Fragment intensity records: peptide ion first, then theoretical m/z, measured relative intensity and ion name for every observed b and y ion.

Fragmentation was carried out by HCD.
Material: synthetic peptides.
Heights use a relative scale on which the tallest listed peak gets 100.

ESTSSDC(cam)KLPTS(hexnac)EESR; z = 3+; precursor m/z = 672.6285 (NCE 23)
217.082 25 b2
262.151 20 y2
391.194 8 y3
504.728 35 y7 2+
705.332 37 y10 2+
748.825 19 b12 2+
762.846 20 y11 2+
806.362 85 y12 2+
810.348 7 y5
849.878 57 y13 2+
895.346 10 b8
900.402 53 y14 2+
1008.430 100 b9

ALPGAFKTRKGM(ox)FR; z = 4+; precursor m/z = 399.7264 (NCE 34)
175.119 20 y1
185.128 27 b2
322.187 5 y2
396.222 11 y9 3+
405.724 2 y6 2+
419.901 9 y10 3+
438.908 40 y11 3+
456.248 22 y7 2+
471.259 58 y12 3+
520.295 27 y8 2+
526.244 4 y4
593.829 29 y9 2+
629.348 24 y10 2+
654.339 4 y5
657.859 100 y11 2+

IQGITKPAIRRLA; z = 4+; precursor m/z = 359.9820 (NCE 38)
242.150 5 b2
258.174 1 y4 2+
266.177 1 y7 3+
299.171 8 b3
314.716 4 y5 2+
350.235 8 y6 2+
359.240 7 y3
398.761 100 y7 2+
399.259 40 y11 3+
412.263 10 b11 3+
462.809 29 y8 2+
513.333 65 y9 2+
569.875 8 y10 2+
598.385 9 y11 2+
628.425 1 y5
699.462 2 y6
796.515 13 y7

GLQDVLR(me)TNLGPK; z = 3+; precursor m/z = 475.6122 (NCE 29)
171.113 10 b2
244.166 6 y2
301.187 5 y3
400.243 4 y7 2+
456.785 8 y8 2+
506.319 15 y9 2+
563.833 45 y10 2+
627.862 100 y11 2+
629.362 2 y6
1011.558 5 b9

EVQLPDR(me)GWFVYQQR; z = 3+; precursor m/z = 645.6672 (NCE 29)
175.119 1 y1
229.118 2 b2
357.177 5 b3
431.236 2 y3
470.261 1 b4
594.299 7 y4
627.331 6 y9 2+
684.844 3 y10 2+
693.368 5 y5
733.370 100 y11 2+
789.912 27 y12 2+
840.436 4 y6
853.942 33 y13 2+
1083.537 1 y8

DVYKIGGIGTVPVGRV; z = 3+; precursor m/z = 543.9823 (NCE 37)
215.103 8 b2
264.169 26 y5 2+
331.209 12 y3
378.166 2 b3
430.277 16 y4
506.261 2 b4
527.330 100 y5
619.345 5 b5
626.398 4 y6
676.366 2 b6
727.446 2 y7
733.388 4 b7
784.468 3 y8
846.472 2 b8
903.493 2 b9
1004.541 1 b10
1011.595 2 y11
1124.679 1 y12

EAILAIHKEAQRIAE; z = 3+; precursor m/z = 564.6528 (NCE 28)
148.060 4 y1
201.087 18 b2
219.098 2 y2
314.171 7 b3
427.255 1 b4
472.762 9 y8 2+
488.283 2 y4
498.292 9 b5
541.291 35 y9 2+
597.833 38 y10 2+
633.352 100 y11 2+
680.888 2 b12 2+
687.378 6 y6
689.894 89 y12 2+
746.436 37 y13 2+
781.954 6 y14 2+
816.421 7 y7
944.516 5 y8
1081.575 1 y9

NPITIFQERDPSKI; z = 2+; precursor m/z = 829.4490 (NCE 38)
132.102 10 y1
212.103 22 b2
260.197 18 y2
325.187 66 b3
347.229 10 y3
426.235 29 b4
444.282 29 y4
715.410 24 y6
844.452 13 y7
972.511 24 y8
1099.589 9 b9
1119.579 100 y9
1214.616 12 b10
1232.663 48 y10
1333.711 84 y11
1446.795 18 y12

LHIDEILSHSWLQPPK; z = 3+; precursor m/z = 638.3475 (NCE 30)
147.113 8 y1
244.166 21 y2
251.150 73 b2
341.218 100 y3
364.234 14 b3
469.277 2 y4
479.261 2 b4
496.769 6 y8 2+
529.785 2 b9 2+
540.285 8 y9 2+
573.301 12 b10 2+
582.361 2 y5
596.827 7 y10 2+
608.304 9 b5
653.369 3 y11 2+
666.341 7 b11 2+
717.891 7 y12 2+
721.388 16 b6
722.883 10 b12 2+
768.440 8 y6
775.404 24 y13 2+
786.912 8 b13 2+
831.946 47 y14 2+
834.472 3 b7
855.472 23 y7
900.476 2 y15 2+
921.504 5 b8
992.531 7 y8
1079.563 9 y9
1192.647 5 y10
1444.758 2 b12

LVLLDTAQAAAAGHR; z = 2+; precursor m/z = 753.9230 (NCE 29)
175.119 33 y1
213.160 100 b2
326.244 72 b3
369.199 22 y3
439.328 8 b4
440.236 19 y4
477.249 6 y10 2+
511.274 31 y5
534.763 8 y11 2+
554.355 11 b5
582.311 47 y6
591.305 31 y12 2+
647.847 58 y13 2+
653.348 56 y7
697.381 8 y14 2+
726.440 6 b7
781.406 61 y8
852.443 53 y9
925.535 6 b9
953.491 58 y10
1068.518 97 y11
1181.602 44 y12
1294.686 31 y13

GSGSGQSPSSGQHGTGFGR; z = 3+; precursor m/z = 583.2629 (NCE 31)
145.061 11 b2
175.119 1 y1
202.082 2 b3
232.140 2 y2
289.114 4 b4
346.136 1 b5
366.183 5 y7 2+
436.230 4 y4
458.723 3 y9 2+
474.194 1 b6
502.239 8 y10 2+
537.278 5 y5
545.755 13 y11 2+
561.226 1 b7
594.281 100 y12 2+
637.797 64 y13 2+
701.827 3 y14 2+
730.337 18 y15 2+
731.358 14 y7
773.853 6 y16 2+
802.364 5 y17 2+
859.417 2 y8
916.438 4 y9
1003.470 3 y10
1090.502 4 y11
1187.555 7 y12
1274.587 2 y13

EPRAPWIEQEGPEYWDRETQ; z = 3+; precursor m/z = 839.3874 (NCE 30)
147.076 56 y1
227.103 43 b2
248.124 27 y2
369.190 3 b6 2+
377.167 1 y3
383.204 11 b3
417.691 2 y6 2+
425.732 10 b7 2+
454.241 15 b4
490.253 13 b8 2+
499.222 4 y7 2+
533.268 44 y4
551.294 3 b5
554.283 13 b9 2+
612.270 60 y9 2+
618.804 9 b10 2+
640.781 18 y10 2+
647.315 7 b11 2+
648.295 63 y5
695.841 3 b12 2+
705.302 4 y11 2+
737.373 56 b6
769.331 3 y12 2+
834.374 100 y6
841.894 2 b14 2+
850.457 72 b7
979.500 48 b8
997.437 68 y7
1070.498 6 b17 2+
1107.558 31 b9
1126.480 22 y8
1135.019 8 b18 2+
1185.543 8 b19 2+
1223.533 69 y9
1236.601 31 b10
1280.554 71 y10
1293.622 29 b11
1409.597 22 y11
1519.718 2 b13
1537.655 5 y12
1666.698 3 y13

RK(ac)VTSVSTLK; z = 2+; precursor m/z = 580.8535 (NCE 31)
147.113 82 y1
260.197 49 y2
357.219 6 b6 2+
361.245 20 y3
400.735 11 b7 2+
426.282 5 b3
448.277 20 y4
451.259 4 b8 2+
614.362 39 b5
634.377 4 y6
713.430 49 b6
800.462 34 b7
901.510 100 b8
1014.594 80 b9

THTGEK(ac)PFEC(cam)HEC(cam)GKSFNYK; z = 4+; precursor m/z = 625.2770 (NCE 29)
147.113 15 y1
239.114 44 b2
310.176 7 y2
340.162 12 b3
348.669 16 b6 2+
397.196 4 b7 2+
424.219 3 y3
502.237 2 y8 2+
526.226 14 b5
601.592 31 y14 3+
635.288 9 y10 2+
658.320 15 y5
696.331 28 b6
715.303 20 y11 2+
720.316 3 y17 3+
748.317 8 b12 2+
753.998 9 y18 3+
779.824 33 y12 2+
853.359 30 y13 2+
901.885 100 y14 2+
940.452 3 b8
986.938 9 y15 2+
1003.467 4 y8
1132.509 3 y9